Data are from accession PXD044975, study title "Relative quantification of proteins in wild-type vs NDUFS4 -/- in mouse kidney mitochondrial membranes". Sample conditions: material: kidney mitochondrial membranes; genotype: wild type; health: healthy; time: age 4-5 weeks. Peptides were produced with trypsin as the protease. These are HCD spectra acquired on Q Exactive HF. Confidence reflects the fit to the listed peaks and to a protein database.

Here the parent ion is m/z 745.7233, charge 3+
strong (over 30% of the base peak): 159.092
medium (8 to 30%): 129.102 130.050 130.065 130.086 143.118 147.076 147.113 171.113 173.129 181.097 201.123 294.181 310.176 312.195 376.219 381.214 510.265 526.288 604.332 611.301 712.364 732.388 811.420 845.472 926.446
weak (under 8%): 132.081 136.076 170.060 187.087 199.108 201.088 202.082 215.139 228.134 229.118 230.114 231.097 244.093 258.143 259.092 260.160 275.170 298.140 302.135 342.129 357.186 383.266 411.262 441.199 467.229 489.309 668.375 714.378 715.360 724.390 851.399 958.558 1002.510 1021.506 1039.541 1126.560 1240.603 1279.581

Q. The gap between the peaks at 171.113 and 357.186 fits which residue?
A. Here the gap is 186.073, a match for tryptophan (W) with its residue mass of 186.079.

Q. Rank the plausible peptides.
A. AVWPTLVDINSLDSLTEAYK, probability 99%

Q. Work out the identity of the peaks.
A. 129.102 is y1-H2O, 130.086 is y1-NH3, 136.076 is Y immonium, 143.118 is a2, 147.076 is y2-NH3++, 147.113 is y1, 159.092 is W immonium, 171.113 is b2, 173.129 is int SL-CO, 181.097 is int PT-H2O, 199.108 is int PT, 201.088 is int EA, 201.123 is int SL, 202.082 is int NS, 215.139 is int TL, 228.134 is int IN, 229.118 is int DI, 231.097 is int TE, 302.135 is int TEA, 310.176 is y2, 357.186 is b3, 381.214 is y3, 411.262 is int PTLV, 526.288 is int PTLVD, 611.301 is y5, 668.375 is b6, 724.390 is y6, 811.420 is y7, 926.446 is y8, 1021.506 is y9-H2O, 1039.541 is y9, 1126.560 is y10, 1240.603 is y11